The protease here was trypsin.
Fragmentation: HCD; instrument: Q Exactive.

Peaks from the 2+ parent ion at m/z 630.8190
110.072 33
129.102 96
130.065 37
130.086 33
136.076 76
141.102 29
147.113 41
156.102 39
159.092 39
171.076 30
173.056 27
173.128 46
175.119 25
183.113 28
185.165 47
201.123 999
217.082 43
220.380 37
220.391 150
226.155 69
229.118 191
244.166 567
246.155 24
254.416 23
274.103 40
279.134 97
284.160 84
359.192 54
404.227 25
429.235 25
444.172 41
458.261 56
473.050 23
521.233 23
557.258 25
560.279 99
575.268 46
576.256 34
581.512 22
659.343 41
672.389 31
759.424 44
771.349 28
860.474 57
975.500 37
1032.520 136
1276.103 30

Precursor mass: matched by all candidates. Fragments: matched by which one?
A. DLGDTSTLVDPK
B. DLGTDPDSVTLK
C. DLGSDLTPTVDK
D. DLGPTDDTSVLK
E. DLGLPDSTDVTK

A. Per candidate, the matched b and y ions number 10 for A, 5 for B, 4 for C, 4 for D and 4 for E.

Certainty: 99%
Peak identities:
* 147.113 = y1 +K
* 244.166 = y2 +P
* 359.192 = y3 +D
* 458.261 = y4 +V
* 672.389 = y6 +TL
* 759.424 = y7 +S
* 860.474 = y8 +T
* 975.500 = y9 +D
* 1032.520 = y10 +G
* 229.118 = b2 +DL
* 129.102 = y1-H2O
* 130.086 = y1-NH3
* 226.155 = y2-H2O
* 201.123 = a2
* 173.056 = internal GD
* 217.082 = internal DT
* 274.103 = internal GDT
* 429.235 = internal TLVD